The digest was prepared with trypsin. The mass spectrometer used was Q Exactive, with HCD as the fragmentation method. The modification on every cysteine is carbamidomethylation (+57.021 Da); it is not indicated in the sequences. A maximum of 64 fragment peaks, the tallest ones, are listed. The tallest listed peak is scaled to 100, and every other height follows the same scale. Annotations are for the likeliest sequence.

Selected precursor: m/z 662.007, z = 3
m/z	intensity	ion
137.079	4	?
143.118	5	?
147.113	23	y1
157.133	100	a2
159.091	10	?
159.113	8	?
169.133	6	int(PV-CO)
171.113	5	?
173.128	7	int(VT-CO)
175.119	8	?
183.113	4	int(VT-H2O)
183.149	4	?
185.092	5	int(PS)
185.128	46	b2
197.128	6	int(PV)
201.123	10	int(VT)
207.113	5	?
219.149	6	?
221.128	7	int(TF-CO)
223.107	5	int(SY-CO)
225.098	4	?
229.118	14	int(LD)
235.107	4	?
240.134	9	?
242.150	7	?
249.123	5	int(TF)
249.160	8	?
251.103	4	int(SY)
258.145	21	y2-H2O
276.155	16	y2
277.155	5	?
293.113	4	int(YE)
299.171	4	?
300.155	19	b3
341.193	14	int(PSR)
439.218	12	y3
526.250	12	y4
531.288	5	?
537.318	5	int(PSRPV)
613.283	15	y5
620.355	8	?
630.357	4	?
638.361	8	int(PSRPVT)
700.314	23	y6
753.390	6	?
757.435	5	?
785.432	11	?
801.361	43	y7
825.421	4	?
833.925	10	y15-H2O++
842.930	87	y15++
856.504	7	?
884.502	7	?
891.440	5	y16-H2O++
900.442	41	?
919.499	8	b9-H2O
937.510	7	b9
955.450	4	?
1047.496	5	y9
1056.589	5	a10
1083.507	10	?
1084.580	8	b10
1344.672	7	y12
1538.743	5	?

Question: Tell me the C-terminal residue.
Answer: That is lysine (K).

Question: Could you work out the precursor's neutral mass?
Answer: Computed: 1982.999 Da. Method: (m/z − 1.00728) × 3.

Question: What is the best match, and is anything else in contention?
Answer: ALDPSRPVTFVTSSSYEK - confident

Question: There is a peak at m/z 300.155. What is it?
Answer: The signal at m/z 300.155 corresponds to b3, namely the first 3 residues (ALD), charge 1+.

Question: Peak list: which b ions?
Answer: b2, b3, b9 and b10.

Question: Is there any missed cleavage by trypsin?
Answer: Count: 0.